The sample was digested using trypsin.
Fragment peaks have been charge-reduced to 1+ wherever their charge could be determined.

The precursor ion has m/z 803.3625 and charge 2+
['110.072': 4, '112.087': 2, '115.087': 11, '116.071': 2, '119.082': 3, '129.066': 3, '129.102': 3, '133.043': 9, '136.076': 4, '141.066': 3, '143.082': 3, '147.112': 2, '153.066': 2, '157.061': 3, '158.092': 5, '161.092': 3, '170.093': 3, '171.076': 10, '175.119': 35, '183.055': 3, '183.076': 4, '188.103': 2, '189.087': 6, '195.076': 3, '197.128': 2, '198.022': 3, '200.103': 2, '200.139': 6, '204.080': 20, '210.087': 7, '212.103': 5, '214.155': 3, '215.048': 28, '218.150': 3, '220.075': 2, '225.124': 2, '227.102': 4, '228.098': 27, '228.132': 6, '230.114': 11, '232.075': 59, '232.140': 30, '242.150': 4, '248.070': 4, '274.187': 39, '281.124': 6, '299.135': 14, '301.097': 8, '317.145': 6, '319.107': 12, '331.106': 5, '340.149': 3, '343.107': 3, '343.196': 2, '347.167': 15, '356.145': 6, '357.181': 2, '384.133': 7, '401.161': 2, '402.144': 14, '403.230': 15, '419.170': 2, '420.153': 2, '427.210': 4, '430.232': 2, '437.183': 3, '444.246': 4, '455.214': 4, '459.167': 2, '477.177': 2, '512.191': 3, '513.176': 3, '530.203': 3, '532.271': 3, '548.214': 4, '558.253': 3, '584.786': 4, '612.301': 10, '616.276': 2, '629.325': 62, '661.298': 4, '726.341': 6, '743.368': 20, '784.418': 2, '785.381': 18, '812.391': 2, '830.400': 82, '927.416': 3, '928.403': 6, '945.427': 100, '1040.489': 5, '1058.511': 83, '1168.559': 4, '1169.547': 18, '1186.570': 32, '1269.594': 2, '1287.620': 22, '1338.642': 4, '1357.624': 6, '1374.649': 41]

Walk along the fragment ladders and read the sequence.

Taking the precursor at m/z 803.3625 with its charge of 2+, we get a neutral mass of 1604.710 Da.

We read the y series from the C-terminus, starting from water plus a proton (19.018):
y1 175.119: +156.101 = R
y2 274.187: +99.068 = V
y3 403.230: +129.043 = E
y4 532.271: +129.041 = E
y5 629.325: +97.054 = P
y6 743.368: +114.043 = N
y7 830.400: +87.032 = S
y8 945.427: +115.027 = maybe D
y9 1058.511: +113.084 = L/I
y10 1186.570: +128.059 = Q
y11 1287.620: +101.050 = T
y12 1374.649: +87.029 = S
Difference between MH+ and the last y ion: 231.07 = a gap, perhaps A + C(+57.02)

For the b series, read from the N-terminus and start from a proton (1.007):
b2 232.075: +231.068 = a gap, perhaps A + C(+57.02)
b3 319.107: +87.032 = S
b4 420.153: +101.046 = T
b5 548.214: +128.061 = Q
b6 661.298: +113.084 = L/I

The steps fix [231.068]STQL[115.027]SNPEEVR, where a mass stands for residues that they leave open. Each L may be isoleucine.

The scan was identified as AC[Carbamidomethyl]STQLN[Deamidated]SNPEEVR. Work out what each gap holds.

AC[Carbamidomethyl] weighs 231.068, for the gap of 231.068.
N[Deamidated] weighs 115.027, for the gap of 115.027.
The whole peptide comes to 1604.710 Da, against 1604.710 measured.

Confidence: high, 99%
Explained peaks:
112.09,imm(R-NH3)
133.04,imm(C(cam))
158.09,y1-NH3
161.09,internal ST-CO
171.08,internal ST-H2O
175.12,y1
189.09,internal ST
204.08,a2
212.10,internal NP
214.16,internal QL-CO
220.08,internal C[Carbamidomethyl]S-CO
227.10,internal PE
230.11,internal TQ
232.08,b2
242.15,internal QL
248.07,internal C[Carbamidomethyl]S
274.19,y2
281.12,internal SNP-H2O
299.14,internal SNP
301.10,b3-H2O
317.15,internal STQ
319.11,b3
343.20,internal TQL
356.15,internal PEE
402.14,b4-H2O
403.23,y3
420.15,b4
430.23,internal STQL
455.21,internal PEEV
477.18,internal C[Carbamidomethyl]STQ
530.20,b5-H2O
532.27,y4
548.21,b5
584.79,y10-H2O^2
612.30,y5-NH3
629.33,y5
661.30,b6
726.34,y6-NH3
743.37,y6
812.39,y7-H2O
830.40,y7
927.42,y8-H2O
928.40,y8-NH3
945.43,y8
1058.51,y9
1168.56,y10-H2O
1169.55,y10-NH3
1186.57,y10
1287.62,y11
1357.62,y12-NH3
1374.65,y12